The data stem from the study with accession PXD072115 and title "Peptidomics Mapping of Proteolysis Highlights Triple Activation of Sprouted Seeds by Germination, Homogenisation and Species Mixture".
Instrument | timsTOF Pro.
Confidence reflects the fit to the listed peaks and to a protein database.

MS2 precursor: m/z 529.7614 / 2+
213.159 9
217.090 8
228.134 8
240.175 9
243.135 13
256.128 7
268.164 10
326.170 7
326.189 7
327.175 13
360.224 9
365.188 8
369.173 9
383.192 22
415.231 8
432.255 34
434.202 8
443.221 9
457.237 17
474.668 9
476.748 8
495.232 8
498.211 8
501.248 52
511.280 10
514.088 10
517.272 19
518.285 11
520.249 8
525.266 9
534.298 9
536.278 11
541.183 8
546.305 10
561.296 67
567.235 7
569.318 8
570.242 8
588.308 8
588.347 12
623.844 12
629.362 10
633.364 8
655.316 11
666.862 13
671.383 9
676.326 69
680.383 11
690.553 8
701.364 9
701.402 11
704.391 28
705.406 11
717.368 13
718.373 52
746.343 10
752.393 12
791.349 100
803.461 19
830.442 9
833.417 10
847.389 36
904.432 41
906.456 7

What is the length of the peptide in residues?
Its length is 10 residues.

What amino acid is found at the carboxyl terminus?
That is arginine (R).

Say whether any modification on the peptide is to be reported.
The answer is no.

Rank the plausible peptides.
GPLDDEGVTR
P(correct): 0.99

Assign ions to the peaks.
268.164: b3, 326.170: int PLD, 383.192: b4, 415.231: y4-NH3, 432.255: y4, 501.248: y9^2+, 561.296: y5, 570.242: int PLDDE, 676.326: y6, 791.349: y7, 904.432: y8

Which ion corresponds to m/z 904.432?
The peak at m/z 904.432 comes from y8, that is, the last 8 residues (LDDEGVTR), charge 1+.

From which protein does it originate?
Late embryogenesis abundant protein At3g53040-like (LOC101494467, A0A1S2Y0W2, Cicer arietinum), residues 268 to 277.

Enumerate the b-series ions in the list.
b3 and b4.